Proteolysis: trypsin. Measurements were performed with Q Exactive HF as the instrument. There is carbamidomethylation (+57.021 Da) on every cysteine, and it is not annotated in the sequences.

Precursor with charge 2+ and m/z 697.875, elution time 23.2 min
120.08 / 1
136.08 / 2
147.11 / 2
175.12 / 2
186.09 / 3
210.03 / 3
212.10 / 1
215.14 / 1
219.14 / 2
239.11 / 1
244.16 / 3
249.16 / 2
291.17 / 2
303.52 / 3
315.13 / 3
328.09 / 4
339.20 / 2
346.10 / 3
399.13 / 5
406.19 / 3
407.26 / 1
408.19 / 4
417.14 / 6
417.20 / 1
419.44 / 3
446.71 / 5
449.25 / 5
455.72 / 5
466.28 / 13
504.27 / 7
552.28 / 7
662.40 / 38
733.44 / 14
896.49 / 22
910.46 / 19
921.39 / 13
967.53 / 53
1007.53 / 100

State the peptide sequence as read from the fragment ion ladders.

The precursor at m/z 697.875 with charge 2+ has a neutral mass of 1393.735 Da.

Starting from water plus a proton (19.018), the y series reads from the C-terminus:
y1 175.12: +156.10 = R
y(n) 466.28: +291.16 = a gap (could be K + Y, in either order)
y(n) 662.40: +196.12 = a gap (could be P + V, in either order)
y(n) 733.44: +71.04 = A
y(n) 896.49: +163.05 = Y
y(n) 967.53: +71.04 = A
From the final y ion to the full peptide (MH+): 427.21 = a gap that this step does not resolve

For the b series, read from the N-terminus and start from a proton (1.007):
b2 186.09: +185.08 = a gap (could be A + N, or G + Q, in either order)
b3 315.13: +129.04 = E

Across the two ladders, b 315.13 to the complement of y 967.53: 113.09 = L/I

Combined: [185.08]ELAYA[196.12][291.16]R. These steps give only the mass of each gap. I and L are not distinguished.

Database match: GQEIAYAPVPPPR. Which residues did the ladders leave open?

185.08 = GQ (calculated 185.080)
196.12 = PV (calculated 196.121)
291.16 = PPP (calculated 291.158)
Calculated mass 1393.735 Da; observed 1393.735 Da.

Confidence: 0.99
Ion assignments: y1 175.12 | y4 466.28 | y6 662.40 | y7 733.44 | y8 896.49 | y9 967.53 | b2 186.09 | b3 315.13 | y4-NH3 449.25 | Y immonium 136.08